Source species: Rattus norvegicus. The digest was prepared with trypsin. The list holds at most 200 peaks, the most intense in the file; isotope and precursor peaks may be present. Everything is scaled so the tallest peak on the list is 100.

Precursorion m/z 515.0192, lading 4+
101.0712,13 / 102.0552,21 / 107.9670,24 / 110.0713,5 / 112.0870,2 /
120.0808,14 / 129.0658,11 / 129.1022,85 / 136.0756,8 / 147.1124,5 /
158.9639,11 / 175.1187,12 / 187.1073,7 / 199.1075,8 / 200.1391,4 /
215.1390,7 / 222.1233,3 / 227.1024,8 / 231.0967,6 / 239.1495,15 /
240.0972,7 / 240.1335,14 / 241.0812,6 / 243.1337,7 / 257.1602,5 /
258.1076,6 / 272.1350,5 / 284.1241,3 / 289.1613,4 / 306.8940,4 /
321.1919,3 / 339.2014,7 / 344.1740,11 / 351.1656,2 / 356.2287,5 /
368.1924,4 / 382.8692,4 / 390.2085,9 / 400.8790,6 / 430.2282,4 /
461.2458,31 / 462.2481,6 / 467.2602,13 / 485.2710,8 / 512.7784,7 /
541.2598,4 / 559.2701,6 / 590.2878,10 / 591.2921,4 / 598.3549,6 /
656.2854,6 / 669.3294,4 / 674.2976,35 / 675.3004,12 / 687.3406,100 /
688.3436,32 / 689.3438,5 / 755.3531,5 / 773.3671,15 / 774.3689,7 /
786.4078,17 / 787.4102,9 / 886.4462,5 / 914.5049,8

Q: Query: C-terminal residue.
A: R, arginine.

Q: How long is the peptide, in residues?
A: Length: 18 residues.

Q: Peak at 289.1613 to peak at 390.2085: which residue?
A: The residue matching the gap of 101.0472 is threonine (T), residue mass 101.0477.

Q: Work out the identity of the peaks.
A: 175.1187: y1 | 289.1613: y2 | 390.2085: y3 | 461.2458: y4 | 590.2878: y5 | 687.3406: y6 | 344.1740: y6++ | 786.4078: y7 | 914.5049: y8 | 200.1391: b2 | 430.2282: b4 | 559.2701: b5 | 674.2976: b6 | 773.3671: b7 | 886.4462: b8 | 272.1350: y2-NH3 | 222.1233: y4-H2O++ | 669.3294: y6-H2O | 512.7784: y9-H2O++ | 541.2598: b5-H2O | 656.2854: b6-H2O | 755.3531: b7-H2O | 199.1075: internal PE-CO | 215.1390: internal LE-CO | 227.1024: internal PE | 231.0967: internal TE | 240.0972: internal EQ-H2O | 243.1337: internal LE | 257.1602: internal QK | 258.1076: internal EQ | 356.2287: internal QKV | 485.2710: internal EQKV | 101.0712: imm. Q | 102.0552: imm. E | 112.0870: imm. R-NH3 | 462.2481: y4 M+1 | 591.2921: y5 M+1 | 675.3004: b6 M+1 | 688.3436: y6 M+1 | 689.3438: y6 M+2 | 774.3689: b7 M+1 | 787.4102: y7 M+1

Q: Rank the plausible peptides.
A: KATEEDVLEQKVPEATNR
Confidence in the match: confident